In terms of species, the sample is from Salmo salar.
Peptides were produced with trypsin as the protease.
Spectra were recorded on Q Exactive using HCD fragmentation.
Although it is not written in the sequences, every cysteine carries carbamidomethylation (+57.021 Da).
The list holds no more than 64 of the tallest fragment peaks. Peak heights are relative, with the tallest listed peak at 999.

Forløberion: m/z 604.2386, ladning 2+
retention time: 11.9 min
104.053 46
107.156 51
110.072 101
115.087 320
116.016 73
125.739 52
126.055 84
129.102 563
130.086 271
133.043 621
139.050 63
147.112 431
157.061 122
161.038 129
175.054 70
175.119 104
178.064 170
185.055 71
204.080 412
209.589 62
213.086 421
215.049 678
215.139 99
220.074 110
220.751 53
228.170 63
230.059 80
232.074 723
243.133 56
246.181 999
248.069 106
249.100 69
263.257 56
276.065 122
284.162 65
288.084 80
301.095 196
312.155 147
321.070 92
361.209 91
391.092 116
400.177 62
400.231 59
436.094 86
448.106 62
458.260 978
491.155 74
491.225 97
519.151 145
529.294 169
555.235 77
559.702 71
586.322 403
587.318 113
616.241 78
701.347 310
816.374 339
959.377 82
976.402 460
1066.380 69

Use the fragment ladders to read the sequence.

Precursor record: m/z 604.2386 | charge 2+ | neutral mass 1206.463 Da.

y series from the C-terminal end, starting value H2O + H+ (19.018):
y1 147.112: +128.094 = K
y2 246.181: +99.069 = V
y3 361.209: +115.028 = D
y4 458.260: +97.051 = P
y5 529.294: +71.034 = A
y6 586.322: +57.028 = G
y7 701.347: +115.025 = D
y8 816.374: +115.027 = D
y9 976.402: +160.028 = C(+57.02)
Between the last y ion and the whole peptide (MH+): 231.07 = a gap (could be A + C(+57.02), in either order)

These singly charged ions give only part of the sequence: [231.07 Da]CDDGAPDVK.

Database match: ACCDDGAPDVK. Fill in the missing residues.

Gap 231.07 -> AC(+57.02) (231.068)
Whole peptide: calculated 1206.465 Da, measured 1206.463.

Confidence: 99%
Ion assignments: y(2)+ at 246.181 | y(4)+ at 458.260 | b(2)+ at 232.074 | imm C(cam) at 133.043 | y(1)-H2O+ at 129.102 | y(9)+ at 976.402 | y(1)+ at 147.112 | internal PD at 213.086 | a(2)+ at 204.080 | y(6)+ at 586.322 | y(8)+ at 816.374 | y(7)+ at 701.347 | y(1)-NH3+ at 130.086 | y(5)+ at 529.294 | internal PDV at 312.155 | internal CD at 276.065 | internal CDD at 391.092 | internal CD-CO at 248.069 | internal CC at 321.070 | y(3)+ at 361.209 | internal CCD at 436.094 | y(9)-NH3+ at 959.377 | internal DDG at 288.084 | y(2)-H2O+ at 228.170 | y(8)-NH3++ at 400.177